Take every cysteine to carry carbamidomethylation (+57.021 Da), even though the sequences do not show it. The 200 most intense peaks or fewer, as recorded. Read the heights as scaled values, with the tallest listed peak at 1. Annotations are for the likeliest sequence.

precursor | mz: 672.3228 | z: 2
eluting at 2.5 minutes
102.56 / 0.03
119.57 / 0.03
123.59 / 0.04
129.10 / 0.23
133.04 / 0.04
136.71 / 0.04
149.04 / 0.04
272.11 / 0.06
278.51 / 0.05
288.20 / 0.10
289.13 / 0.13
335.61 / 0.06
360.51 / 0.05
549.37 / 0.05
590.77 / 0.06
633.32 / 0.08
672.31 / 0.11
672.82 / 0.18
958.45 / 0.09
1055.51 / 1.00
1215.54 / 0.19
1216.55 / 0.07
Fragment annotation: 288.20 = y2 +LR, 633.32 = y5 +SEE, 958.45 = y8 +STH, 1055.51 = y9 +P, 1215.54 = y10 +C, 289.13 = b2 +KC, 272.11 = b2-NH3, 133.04 = imm(C(cam)), 1216.55 = y10 13C
Best match: KCPSTHSEELR
Certainty: 0.99
Chemical formula: C54H90N18O20S | Monoisotopic mass: 1342.6299 Da | Precursor mass error: +0.8 ppm | Explained intensity: 64% | Bonds covered: 5 of 10 | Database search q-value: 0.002 | Order not shown by the fragments: S4-H6, S7-E9, L10-R11

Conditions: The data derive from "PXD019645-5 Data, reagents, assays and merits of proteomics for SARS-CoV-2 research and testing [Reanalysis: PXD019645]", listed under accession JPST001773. Cell lysate digested and fractionated offline (about 48 fractions); fractions analysed by LC-MS/MS on an Orbitrap Fusion Lumos, processed with MaxQuant. Proteins were proteolysed with trypsin. Tandem mass spectra were obtained on Orbitrap Fusion Lumos.